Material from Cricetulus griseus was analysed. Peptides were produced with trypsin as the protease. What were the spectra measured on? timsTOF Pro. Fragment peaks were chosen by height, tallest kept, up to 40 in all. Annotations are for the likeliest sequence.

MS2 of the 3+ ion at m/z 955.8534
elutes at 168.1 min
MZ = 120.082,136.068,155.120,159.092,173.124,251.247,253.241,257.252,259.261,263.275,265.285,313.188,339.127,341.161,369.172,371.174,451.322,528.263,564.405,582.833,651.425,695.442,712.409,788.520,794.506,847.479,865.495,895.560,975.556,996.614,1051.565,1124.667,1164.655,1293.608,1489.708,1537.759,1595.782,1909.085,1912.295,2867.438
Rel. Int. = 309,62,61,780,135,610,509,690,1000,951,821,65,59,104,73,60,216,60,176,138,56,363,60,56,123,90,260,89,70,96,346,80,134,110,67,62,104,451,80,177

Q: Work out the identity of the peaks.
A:
ion	m/z
Imm-W	159.092
y3	695.442
b7	1051.565
Imm-F	120.082
b6	865.495
y1	451.322
y2	564.405
b8	1164.655
y4	794.506
y6	996.614
b6-H2O	847.479
y5	895.560
y8	1124.667
b11	1537.759

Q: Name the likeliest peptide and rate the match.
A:
1. (tmtpro)-LSATSTWLEDEGFGATTVMLK(tmtpro): 0.90

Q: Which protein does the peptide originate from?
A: Hypoxia up-regulated protein 1 (HYOU1, Q60432), residues 775 to 795 (other genes whose proteins hold it: 2).

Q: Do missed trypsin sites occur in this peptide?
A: Missed sites: 0.

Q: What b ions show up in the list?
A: b6, b7, b8 and b11.